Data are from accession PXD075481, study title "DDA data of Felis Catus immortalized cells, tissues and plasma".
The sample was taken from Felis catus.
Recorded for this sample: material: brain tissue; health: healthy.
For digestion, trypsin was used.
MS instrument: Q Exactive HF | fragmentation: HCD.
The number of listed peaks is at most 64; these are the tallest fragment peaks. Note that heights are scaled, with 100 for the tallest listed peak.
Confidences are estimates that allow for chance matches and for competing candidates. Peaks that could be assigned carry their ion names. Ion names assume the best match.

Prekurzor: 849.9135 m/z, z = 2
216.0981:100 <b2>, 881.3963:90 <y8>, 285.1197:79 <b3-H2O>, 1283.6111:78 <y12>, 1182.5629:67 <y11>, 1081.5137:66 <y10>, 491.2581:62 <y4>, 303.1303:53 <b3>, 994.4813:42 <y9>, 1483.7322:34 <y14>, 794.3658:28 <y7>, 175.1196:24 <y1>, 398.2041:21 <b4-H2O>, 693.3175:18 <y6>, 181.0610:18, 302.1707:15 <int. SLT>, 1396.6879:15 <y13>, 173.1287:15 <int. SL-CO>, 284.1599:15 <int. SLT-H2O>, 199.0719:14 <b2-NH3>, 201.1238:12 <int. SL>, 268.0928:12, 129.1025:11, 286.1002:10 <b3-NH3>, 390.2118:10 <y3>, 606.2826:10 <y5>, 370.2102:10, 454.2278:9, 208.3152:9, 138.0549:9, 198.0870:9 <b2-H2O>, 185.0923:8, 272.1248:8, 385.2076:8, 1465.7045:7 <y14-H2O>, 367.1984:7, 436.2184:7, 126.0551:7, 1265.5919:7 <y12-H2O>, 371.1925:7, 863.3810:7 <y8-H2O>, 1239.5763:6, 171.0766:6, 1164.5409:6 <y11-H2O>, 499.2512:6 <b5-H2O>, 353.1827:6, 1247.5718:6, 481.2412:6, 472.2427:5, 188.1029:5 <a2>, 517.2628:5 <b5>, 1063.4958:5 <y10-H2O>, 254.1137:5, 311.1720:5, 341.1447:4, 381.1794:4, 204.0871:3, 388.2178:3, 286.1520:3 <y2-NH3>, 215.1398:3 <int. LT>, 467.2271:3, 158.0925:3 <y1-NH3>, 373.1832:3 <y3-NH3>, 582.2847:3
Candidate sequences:
* SQSLTTSLSTSDTSQR [0.99]
Modified residues: none
Chemical formula: C66H115N21O31
Monoisotopic mass: 1697.8068 Da
Bond coverage: 13 of 15
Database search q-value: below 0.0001
Precursor neutral mass: 1697.812 Da
Order not shown by the fragments: S1-Q2, S14-Q15